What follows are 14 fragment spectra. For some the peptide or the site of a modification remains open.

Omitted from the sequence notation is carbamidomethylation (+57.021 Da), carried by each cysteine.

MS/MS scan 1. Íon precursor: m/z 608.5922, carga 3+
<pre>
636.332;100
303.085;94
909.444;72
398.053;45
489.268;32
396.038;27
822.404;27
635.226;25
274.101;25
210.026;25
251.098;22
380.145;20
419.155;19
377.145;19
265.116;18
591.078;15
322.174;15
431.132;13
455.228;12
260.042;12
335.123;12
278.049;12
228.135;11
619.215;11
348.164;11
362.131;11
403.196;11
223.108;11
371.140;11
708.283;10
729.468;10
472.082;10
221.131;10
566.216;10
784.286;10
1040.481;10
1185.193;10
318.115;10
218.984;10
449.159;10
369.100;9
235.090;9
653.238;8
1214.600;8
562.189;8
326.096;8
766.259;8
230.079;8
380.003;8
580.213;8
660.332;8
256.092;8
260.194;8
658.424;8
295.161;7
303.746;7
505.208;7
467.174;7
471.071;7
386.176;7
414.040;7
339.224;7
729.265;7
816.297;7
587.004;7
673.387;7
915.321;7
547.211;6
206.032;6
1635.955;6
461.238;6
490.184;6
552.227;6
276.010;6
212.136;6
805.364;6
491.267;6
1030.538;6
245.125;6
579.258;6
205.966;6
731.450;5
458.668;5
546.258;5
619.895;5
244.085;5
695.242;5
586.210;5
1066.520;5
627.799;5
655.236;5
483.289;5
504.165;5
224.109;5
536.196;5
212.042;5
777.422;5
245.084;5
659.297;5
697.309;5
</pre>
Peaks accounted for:
y2	260.19
y4	489.27
y5	636.33
y6	822.40
y7	909.44
y7^2	455.23
y8	1040.48
b3	274.10
b5	566.22
b6	653.24
b7	784.29
b8	915.32
y6-17^2	403.20
b3-18	256.09
b4-18	419.16
b6-18	635.23
b7-18	766.26
int(SYE-18)	362.13
int(FDN)	377.15
int(SYE)	380.15
int(SYES)	467.17
int(MMSW)	536.20
int(MSWF)	552.23
Matches:
1) ADSYESMMSWFDNLK | 99%

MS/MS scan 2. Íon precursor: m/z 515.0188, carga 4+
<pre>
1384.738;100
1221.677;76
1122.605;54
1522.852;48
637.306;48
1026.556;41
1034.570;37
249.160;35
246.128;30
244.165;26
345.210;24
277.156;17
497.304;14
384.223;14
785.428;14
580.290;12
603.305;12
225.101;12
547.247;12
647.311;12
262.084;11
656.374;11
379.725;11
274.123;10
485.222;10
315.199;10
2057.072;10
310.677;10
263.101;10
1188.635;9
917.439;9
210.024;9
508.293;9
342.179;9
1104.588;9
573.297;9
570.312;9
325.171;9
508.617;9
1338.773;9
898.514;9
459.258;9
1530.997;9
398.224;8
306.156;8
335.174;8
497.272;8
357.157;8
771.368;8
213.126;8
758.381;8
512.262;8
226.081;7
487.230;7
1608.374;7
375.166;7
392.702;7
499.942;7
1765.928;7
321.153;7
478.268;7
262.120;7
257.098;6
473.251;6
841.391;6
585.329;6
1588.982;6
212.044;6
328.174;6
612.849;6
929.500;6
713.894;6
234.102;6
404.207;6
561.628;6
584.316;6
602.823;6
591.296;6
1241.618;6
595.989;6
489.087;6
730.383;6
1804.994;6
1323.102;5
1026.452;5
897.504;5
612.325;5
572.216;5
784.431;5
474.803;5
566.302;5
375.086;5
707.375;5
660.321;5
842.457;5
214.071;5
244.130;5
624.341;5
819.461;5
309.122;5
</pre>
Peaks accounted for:
y3	345.21
y4	459.26
y5	573.30
y8	929.50
y9	1026.56
y12	1338.77
y14	1522.85
y14^3	508.29
y15^3	561.63
b2	274.12
b3	375.17
y10-17	1122.61
y16-18	1765.93
b3-18	357.16
a2	246.13
int(INN)	342.18
int(PSAK)	384.22
int(PSAKL)	497.30
Matches:
1) CLTCPSAKLPDKINNPTK | 99%

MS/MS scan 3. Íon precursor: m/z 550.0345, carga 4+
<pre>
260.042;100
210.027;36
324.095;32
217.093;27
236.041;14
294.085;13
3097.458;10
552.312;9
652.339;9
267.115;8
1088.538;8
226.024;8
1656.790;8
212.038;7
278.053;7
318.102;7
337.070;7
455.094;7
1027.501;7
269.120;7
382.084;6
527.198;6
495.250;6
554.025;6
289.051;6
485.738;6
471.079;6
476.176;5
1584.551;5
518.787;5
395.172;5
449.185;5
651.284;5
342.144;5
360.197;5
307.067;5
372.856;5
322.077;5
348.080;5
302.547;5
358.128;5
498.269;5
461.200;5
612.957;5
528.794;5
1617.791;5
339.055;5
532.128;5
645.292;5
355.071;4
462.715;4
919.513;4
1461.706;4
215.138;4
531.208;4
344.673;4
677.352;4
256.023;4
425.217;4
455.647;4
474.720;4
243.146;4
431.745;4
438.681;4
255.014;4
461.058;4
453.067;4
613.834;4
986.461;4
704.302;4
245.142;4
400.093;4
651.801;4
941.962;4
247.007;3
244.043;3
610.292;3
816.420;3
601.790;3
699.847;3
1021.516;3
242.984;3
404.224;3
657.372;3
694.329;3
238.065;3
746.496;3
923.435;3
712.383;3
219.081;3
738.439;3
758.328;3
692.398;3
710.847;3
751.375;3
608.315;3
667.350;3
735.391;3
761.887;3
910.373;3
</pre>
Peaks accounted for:
y3	425.22
y5	652.34
y7^2	431.75
y8	919.51
Matches:
1) NVLVEHQGYHTGPILNYSR | 60%
2) another sequence or form | 40%

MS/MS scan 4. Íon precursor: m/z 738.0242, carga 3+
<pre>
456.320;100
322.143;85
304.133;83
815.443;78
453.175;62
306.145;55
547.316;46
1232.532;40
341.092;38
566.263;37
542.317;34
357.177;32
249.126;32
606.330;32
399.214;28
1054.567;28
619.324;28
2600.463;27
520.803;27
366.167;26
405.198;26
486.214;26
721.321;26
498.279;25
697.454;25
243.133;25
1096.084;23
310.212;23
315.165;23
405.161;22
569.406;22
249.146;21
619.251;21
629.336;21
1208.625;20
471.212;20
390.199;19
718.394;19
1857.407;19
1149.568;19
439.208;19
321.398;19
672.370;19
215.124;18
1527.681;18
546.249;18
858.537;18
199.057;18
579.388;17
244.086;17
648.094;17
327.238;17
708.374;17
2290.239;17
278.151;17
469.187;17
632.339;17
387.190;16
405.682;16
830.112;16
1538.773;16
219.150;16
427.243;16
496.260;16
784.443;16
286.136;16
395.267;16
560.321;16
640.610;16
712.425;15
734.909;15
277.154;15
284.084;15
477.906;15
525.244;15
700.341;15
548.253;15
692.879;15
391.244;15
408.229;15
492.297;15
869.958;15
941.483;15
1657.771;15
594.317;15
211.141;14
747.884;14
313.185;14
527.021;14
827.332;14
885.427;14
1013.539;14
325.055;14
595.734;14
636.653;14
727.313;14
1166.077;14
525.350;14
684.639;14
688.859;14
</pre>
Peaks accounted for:
y3	405.20
y5	619.32
y6	718.39
y7	815.44
y7^2	408.23
b3	322.14
b4	453.18
b5	566.26
y3-18	387.19
b3-18	304.13
b5-18	548.25
int(LDQ)	357.18
int(MLC)	405.16
Matches:
1) SSFMLCLDLDQSPVTLEEK | 90%

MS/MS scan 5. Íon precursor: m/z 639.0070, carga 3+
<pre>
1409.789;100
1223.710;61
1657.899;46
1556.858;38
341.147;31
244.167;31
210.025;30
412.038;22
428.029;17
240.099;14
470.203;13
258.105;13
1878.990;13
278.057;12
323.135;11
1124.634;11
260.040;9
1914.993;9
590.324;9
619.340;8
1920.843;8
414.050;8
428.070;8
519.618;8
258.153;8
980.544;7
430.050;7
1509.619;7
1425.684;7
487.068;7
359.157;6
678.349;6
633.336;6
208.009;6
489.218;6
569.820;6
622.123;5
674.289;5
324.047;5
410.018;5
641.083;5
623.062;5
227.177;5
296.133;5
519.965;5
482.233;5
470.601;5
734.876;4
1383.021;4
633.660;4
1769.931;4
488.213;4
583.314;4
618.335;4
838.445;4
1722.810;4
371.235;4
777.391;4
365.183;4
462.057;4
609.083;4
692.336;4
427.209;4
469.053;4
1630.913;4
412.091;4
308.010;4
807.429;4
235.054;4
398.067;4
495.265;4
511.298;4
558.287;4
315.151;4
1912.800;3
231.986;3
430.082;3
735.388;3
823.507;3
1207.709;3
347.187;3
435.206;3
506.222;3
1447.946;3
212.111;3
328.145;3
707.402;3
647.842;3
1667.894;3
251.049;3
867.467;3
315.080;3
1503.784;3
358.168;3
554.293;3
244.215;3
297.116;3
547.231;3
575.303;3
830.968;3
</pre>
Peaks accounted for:
y2	244.17
y7	823.51
y10	1124.63
y11	1223.71
y12	1409.79
y13	1556.86
y14	1657.90
b2	258.11
b3	359.16
b4	506.22
b2-18	240.10
b3-18	341.15
b4-18	488.21
b5-18	674.29
parent-17^3	633.34
parent	1914.99
Matches:
1) EQTFWVDSVVRNPIPK | 90%

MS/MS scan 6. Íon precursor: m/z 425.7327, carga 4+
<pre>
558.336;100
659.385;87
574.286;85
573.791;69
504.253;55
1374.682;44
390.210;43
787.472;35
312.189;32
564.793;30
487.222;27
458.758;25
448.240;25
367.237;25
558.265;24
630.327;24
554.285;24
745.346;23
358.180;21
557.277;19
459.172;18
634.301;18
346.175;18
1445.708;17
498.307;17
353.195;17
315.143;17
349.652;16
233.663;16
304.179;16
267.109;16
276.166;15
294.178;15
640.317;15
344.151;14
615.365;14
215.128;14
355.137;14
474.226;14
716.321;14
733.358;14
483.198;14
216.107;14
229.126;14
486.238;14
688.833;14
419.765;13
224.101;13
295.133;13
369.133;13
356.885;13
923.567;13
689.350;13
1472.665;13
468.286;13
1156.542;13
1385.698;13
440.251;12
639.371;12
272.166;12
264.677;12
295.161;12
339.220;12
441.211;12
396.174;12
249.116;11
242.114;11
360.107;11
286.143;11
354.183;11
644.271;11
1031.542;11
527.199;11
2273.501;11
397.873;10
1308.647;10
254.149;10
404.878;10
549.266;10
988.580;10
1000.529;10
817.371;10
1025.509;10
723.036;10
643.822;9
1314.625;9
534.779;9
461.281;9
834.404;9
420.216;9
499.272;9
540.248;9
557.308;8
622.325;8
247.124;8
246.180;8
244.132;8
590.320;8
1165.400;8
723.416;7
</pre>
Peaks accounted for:
y3	390.21
y4	504.25
y7	733.36
y8	834.40
b6	639.37
y4-18	486.24
y4-17	487.22
y5-18	557.28
y5-17	558.27
y7-17	716.32
y7-18^2	358.18
y8-17	817.37
y13-18	1385.70
b12-17^2	590.32
Matches:
1) AKPLTQNITGTANTNR | 90%

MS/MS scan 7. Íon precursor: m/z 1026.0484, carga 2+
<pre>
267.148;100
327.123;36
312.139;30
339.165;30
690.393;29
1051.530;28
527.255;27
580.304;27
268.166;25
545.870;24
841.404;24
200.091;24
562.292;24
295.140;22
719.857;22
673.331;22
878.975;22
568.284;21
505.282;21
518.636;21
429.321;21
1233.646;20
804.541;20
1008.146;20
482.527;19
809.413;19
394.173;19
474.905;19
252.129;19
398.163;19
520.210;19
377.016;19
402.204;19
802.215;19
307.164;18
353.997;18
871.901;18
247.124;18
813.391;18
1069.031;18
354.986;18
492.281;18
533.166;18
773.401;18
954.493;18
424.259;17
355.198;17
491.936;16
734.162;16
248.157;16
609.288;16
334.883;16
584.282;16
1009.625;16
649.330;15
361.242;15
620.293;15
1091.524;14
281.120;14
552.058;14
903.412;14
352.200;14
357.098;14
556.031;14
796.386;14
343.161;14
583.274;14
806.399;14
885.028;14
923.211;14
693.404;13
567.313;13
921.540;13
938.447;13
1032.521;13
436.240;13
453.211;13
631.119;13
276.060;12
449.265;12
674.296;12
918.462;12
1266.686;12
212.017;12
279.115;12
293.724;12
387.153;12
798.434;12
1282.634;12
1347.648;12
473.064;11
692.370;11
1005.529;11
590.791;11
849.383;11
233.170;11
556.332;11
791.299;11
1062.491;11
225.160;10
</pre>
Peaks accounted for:
y2	248.16
y3	361.24
y4	492.28
y6	690.39
y17^2	878.98
b2	295.14
b4	505.28
b10	1005.53
a2	267.15
Matches:
1) FFLPLGSGSVQDLPTMLTK | 90%

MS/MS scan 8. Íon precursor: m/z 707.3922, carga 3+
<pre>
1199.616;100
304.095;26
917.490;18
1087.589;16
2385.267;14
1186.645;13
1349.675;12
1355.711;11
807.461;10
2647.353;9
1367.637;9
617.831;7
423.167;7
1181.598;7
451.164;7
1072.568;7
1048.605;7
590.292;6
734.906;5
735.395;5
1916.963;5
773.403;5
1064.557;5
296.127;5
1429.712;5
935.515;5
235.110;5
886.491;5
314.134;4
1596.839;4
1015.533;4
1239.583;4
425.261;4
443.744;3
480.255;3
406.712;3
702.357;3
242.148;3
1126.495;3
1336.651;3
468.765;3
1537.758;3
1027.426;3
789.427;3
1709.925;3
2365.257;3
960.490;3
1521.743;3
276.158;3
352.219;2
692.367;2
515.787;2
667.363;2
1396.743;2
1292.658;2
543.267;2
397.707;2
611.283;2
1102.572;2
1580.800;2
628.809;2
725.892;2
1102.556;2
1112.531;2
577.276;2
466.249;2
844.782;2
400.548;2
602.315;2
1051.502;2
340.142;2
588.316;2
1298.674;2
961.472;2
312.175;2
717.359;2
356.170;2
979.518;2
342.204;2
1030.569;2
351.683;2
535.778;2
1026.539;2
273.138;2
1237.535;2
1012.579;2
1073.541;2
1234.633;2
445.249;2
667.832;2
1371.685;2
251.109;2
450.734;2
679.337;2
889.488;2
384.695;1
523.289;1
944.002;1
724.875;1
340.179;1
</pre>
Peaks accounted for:
y2	276.16
y7	807.46
y8	935.52
y9	1048.61
b8^2	406.71
b10	1072.57
b8-18^2	397.71
b13-18	1396.74
Matches:
1) GGEIKETPFLLQTFAVLEK | 90%

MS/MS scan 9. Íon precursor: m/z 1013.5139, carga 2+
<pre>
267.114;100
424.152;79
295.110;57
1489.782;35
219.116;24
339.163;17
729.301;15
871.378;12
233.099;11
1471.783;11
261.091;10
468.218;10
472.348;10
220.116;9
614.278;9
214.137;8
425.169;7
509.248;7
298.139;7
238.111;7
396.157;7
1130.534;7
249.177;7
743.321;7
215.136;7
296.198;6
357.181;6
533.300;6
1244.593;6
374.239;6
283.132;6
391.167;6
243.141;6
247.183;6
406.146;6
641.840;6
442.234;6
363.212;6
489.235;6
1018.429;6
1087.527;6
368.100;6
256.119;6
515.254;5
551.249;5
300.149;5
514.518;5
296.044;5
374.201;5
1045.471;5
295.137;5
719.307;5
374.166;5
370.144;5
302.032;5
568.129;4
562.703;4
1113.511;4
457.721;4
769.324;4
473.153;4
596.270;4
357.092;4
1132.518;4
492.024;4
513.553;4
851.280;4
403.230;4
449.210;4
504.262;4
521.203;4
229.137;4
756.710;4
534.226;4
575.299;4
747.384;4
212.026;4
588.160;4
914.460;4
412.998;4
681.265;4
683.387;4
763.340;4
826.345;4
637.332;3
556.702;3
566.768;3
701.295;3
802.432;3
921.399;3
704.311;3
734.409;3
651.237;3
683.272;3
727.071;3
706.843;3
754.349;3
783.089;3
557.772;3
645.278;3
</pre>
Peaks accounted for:
y4	472.35
y14	1489.78
b2	295.11
b3	424.15
y14-18	1471.78
b3-18	406.15
b10-18	1132.52
a2	267.11
a3	396.16
int(PGTTQE)	614.28
Matches:
1) YMEIPGTTQEDAAFLLVK | 60%
2) another sequence or form | 40%

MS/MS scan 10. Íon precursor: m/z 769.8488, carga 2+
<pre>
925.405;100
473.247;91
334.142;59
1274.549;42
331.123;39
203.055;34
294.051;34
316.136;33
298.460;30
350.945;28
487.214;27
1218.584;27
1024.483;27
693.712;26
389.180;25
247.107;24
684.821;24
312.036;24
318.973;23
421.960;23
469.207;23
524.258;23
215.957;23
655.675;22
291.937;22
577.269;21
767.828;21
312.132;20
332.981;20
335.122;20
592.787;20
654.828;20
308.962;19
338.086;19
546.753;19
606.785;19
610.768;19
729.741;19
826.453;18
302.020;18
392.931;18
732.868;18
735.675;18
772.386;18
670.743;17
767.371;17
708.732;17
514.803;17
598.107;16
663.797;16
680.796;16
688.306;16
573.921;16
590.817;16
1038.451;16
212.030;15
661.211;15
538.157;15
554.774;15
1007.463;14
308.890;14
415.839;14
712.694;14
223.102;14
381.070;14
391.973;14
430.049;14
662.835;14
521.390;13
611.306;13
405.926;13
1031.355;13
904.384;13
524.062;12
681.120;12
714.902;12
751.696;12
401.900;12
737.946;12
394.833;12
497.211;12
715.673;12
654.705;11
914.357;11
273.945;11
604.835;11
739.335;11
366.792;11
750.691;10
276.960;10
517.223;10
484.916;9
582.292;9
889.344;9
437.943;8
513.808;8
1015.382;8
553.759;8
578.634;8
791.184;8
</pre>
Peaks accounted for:
y4	473.25
y6	739.34
y8	925.41
y9	1024.48
y11	1274.55
y12^2	688.31
y9-17	1007.46
b2-18	247.11
b3-18	334.14
b4-18	497.21
Matches:
1) YTSYVGEEHPNSR | 90%

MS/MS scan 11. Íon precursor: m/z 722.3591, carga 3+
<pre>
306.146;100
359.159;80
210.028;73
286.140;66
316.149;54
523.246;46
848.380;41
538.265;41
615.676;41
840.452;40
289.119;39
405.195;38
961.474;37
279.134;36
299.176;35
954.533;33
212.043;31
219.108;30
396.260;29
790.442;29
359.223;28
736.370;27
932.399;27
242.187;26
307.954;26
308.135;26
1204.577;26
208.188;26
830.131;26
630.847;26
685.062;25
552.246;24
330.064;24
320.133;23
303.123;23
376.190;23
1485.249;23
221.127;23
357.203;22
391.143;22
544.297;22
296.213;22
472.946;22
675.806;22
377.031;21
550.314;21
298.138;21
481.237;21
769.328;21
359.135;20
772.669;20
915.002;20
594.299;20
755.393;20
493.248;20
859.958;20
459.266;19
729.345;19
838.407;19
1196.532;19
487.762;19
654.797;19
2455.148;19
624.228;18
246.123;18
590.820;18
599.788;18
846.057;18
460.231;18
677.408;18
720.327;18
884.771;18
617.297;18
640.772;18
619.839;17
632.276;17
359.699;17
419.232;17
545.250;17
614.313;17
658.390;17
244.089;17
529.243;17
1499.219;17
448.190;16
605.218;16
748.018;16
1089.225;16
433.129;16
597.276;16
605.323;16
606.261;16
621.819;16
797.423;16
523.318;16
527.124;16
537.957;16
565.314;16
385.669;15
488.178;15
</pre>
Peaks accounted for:
y5	677.41
y6	840.45
y9	1204.58
b5	606.26
b7	848.38
b8	961.47
b8^2	481.24
b9^2	538.27
y9-17^2	594.30
b11-17^2	654.80
Matches:
1) NGRDYEILNYSYLIFER | 90%

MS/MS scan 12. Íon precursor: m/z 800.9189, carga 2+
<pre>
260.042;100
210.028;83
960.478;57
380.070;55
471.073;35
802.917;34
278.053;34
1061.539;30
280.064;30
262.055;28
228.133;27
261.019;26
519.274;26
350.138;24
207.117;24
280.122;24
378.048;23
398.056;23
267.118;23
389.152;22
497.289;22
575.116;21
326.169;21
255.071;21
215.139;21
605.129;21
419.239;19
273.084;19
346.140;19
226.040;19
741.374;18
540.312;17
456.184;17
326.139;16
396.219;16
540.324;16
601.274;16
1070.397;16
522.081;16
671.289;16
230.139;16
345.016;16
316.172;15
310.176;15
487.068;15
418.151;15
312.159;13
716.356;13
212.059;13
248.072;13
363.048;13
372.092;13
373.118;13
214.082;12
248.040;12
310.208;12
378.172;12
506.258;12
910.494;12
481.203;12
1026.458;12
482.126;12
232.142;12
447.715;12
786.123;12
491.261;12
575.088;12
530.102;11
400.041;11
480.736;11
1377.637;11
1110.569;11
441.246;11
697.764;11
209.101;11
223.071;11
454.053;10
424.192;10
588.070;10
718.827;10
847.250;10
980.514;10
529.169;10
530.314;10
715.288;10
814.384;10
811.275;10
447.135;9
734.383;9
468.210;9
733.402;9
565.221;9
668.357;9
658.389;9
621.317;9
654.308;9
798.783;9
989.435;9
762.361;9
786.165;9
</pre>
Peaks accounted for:
y6	734.38
y8	960.48
y8^2	480.74
b2	228.13
b4	441.25
b5	540.31
b3-17	310.18
Matches:
1) LNVNVTPELCNSIK | 90%

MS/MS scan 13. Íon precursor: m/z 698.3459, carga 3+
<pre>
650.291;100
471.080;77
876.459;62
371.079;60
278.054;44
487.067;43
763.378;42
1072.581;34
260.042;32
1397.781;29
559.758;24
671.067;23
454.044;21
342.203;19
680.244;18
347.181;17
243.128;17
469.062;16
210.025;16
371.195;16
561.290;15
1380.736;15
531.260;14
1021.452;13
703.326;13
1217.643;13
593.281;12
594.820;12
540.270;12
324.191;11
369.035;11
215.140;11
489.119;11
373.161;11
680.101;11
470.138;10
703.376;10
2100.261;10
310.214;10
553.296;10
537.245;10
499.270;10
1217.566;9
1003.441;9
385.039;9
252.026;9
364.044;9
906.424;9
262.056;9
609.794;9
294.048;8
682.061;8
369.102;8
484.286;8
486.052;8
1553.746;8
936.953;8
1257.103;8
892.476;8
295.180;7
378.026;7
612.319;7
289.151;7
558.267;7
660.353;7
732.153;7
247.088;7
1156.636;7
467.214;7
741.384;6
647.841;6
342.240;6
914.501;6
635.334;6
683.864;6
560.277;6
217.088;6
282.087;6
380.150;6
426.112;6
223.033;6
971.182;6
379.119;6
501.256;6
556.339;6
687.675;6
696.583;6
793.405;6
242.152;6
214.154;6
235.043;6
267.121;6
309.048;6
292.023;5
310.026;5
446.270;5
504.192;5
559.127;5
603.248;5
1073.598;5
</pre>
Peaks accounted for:
y5	593.28
y6	650.29
y7	763.38
y8	876.46
y10	1072.58
b3	342.20
b5	558.27
b8	906.42
b9	1021.45
b11	1217.57
b3-18	324.19
b5-18	540.27
b6-18	703.33
b9-18	1003.44
a2	215.14
int(PVL)	310.21
Matches:
1) EIVSEYANDPVLLGNMNSK | 90%

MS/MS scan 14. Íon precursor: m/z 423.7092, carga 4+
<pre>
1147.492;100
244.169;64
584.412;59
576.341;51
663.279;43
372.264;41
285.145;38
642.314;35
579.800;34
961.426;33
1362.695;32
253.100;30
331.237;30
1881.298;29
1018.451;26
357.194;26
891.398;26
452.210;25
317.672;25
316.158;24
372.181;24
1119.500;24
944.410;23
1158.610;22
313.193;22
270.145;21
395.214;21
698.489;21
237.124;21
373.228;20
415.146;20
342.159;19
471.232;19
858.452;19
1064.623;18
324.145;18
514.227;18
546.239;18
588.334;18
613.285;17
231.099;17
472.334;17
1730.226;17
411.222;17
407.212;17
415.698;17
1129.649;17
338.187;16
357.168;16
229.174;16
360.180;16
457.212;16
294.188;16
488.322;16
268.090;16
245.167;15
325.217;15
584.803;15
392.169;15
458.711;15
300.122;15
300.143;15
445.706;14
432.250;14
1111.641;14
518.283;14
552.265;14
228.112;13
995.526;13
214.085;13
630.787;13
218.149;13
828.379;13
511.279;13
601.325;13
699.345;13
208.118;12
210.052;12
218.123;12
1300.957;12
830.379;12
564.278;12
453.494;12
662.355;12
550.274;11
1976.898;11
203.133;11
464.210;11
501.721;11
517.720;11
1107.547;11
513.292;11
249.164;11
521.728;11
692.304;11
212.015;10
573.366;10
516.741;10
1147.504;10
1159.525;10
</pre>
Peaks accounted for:
y2	218.15
y3	331.24
y6	588.33
y9^2	511.28
y10	1158.61
y10^2	579.80
y12	1362.70
Matches:
1) DVDGFHRYNAGELAK | 90%

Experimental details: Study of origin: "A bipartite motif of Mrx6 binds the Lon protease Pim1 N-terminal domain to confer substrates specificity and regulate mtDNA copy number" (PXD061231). Species sampled: Saccharomyces cerevisiae. The study asks how the Pet20-domain protein Mrx6, with Pet20 and Mam33, regulates mitochondrial DNA copy number in budding yeast through the Lon protease Pim1. Mitochondrial proteomes and immunoprecipitates from wild-type and mutant strains were analysed by LC-MS/MS to find proteins stabilised when the Mrx6-Pim1 interaction is lost. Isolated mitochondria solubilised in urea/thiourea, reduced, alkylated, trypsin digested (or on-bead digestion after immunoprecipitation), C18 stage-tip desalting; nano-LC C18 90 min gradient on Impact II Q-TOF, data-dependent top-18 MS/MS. Digestion enzyme: trypsin. Data were collected on impact II. Fragments with a clear isotope pattern were recalculated as singly charged ions.